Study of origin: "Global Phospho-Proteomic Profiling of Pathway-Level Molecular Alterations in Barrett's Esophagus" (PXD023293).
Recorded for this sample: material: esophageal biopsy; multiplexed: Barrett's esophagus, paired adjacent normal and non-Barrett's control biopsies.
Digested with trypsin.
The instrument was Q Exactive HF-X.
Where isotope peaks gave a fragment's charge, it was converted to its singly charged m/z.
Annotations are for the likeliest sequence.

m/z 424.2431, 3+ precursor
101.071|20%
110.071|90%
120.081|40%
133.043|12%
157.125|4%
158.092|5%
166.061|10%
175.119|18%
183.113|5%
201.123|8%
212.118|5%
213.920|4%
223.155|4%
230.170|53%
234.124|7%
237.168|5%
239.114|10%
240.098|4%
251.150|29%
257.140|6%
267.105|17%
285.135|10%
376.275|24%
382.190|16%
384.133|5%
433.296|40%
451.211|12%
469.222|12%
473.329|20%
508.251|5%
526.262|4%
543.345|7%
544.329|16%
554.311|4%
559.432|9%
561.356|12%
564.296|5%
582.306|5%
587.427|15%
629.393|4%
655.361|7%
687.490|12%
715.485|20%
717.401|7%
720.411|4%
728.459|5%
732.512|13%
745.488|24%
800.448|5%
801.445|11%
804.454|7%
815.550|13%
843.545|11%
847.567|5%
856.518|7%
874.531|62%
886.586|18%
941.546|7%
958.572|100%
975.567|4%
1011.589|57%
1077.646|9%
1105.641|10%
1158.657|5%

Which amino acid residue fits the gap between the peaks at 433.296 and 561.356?
The residue mass of glutamine (Q) is 128.059, which matches the gap of 128.060.

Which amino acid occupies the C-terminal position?
Lysine (K)

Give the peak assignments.
376.275	y1 +K[+229.1629]
433.296	y2 +G
561.356	y3 +Q
251.150	b2 +LH
382.190	b3 +M
469.222	b4 +S
582.306	b5 +L
543.345	y3-H2O
544.329	y3-NH3
451.211	b4-H2O
564.296	b5-H2O
223.155	a2
554.311	a5
101.071	Q immonium
110.071	H immonium
230.170	tag ion

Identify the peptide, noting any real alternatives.
  LHMSLQQGK[+229.1629] (0.99)

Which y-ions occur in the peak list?
y1, y2 and y3.

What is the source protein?
BAR/IMD domain-containing adapter protein 2 (BAIAP2, Q9UQB8), residues 443 to 451.

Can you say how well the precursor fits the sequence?
Calculation gives m/z 424.2428, hence an error of +0.7 ppm.

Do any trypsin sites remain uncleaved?
The peptide contains none.